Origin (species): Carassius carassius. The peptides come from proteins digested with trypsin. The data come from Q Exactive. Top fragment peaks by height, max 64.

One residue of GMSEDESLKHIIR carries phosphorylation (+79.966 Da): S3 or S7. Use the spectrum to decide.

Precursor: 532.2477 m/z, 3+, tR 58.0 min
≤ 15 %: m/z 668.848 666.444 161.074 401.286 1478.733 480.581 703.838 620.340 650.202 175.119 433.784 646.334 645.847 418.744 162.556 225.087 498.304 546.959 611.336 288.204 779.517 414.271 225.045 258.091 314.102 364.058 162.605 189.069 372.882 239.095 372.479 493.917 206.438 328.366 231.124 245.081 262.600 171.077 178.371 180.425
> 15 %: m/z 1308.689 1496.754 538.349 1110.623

The site is S3: GMS(+79.97)EDESLKHIIR. When tested against y(7)++ at 433.784, y(10)++ at 620.340 and y(9)+ at 1110.623, the placement at S3 holds and the placement at S7 does not.

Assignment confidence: 0.99
Ions assigned: {"y(1)+": 175.119, "y(2)+": 288.204, "y(3)+": 401.286, "y(4)+": 538.349, "y(5)+": 666.444, "y(6)+": 779.517, "y(7)++": 433.784, "y(8)++": 498.304, "y(9)+": 1110.623, "y(10)++": 620.340, "y(11)++": 703.838, "b(2)+": 189.069, "y(10)-H2O++": 611.336, "y(11)-H3PO4+": 1308.689, "b(3)-H3PO4+": 258.091, "a(2)+": 161.074}